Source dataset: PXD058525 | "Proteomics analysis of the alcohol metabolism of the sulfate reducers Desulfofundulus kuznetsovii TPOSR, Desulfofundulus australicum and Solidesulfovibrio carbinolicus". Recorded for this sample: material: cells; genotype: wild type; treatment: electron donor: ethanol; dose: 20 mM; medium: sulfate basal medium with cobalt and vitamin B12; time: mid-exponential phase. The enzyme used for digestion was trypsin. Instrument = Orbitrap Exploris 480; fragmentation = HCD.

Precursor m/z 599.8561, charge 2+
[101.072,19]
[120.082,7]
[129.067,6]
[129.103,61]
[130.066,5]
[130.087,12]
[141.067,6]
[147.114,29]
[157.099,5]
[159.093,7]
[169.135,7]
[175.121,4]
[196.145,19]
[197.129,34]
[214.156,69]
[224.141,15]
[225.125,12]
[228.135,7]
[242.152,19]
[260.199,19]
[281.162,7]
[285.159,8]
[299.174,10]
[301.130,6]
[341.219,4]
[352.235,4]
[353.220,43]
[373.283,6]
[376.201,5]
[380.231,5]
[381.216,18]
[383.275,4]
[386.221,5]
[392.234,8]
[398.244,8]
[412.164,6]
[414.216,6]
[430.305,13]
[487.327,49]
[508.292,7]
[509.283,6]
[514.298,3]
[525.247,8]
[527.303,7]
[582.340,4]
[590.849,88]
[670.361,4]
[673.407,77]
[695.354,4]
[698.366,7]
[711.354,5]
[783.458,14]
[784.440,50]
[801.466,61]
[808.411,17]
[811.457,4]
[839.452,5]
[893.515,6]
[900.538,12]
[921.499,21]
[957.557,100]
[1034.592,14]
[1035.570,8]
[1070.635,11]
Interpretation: QLGVQWGGLLK (99%)
Modified residues: none
Calculated mass: 1197.6870 Da
Precursor mass error: +8.9 ppm
Share of listed intensity explained: 79%
Bond coverage: 10 of 10
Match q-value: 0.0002
From protein: Type II and III secretion system protein (C3Y92_17055, A0A4P6HNM2)
Measured neutral mass: 1197.698 Da
Residues the ladder does not order: none
Fragment assignments: y1 +K 147.114; y2 +L 260.199; y3 +L 373.283; y4 +G 430.305; y5 +G 487.327; y6 +W 673.407; y7 +Q 801.466; y8 +V 900.538; y9 +G 957.557; y10 +L 1070.635; b2 +QL 242.152; b3 +G 299.174; b4 +V 398.244; y1-H2O 129.103; y1-NH3 130.087; y7-NH3 784.440; b2-H2O 224.141; b2-NH3 225.125; b3-H2O 281.162; b4-H2O 380.231; b4-NH3 381.216; b5-H2O 508.292; b6-NH3 695.354; b8-H2O 808.411; b9-H2O 921.499; b10-H2O 1034.592; b10-NH3 1035.570; a1 101.072; a2 214.156; precursor-H2O++ 590.849; int(GV) 157.099; int(VQ) 228.135; int(GVQ) 285.159; int(WGG) 301.130; int(GGLL) 341.219; int(VQW) 414.216; Imm-W 159.093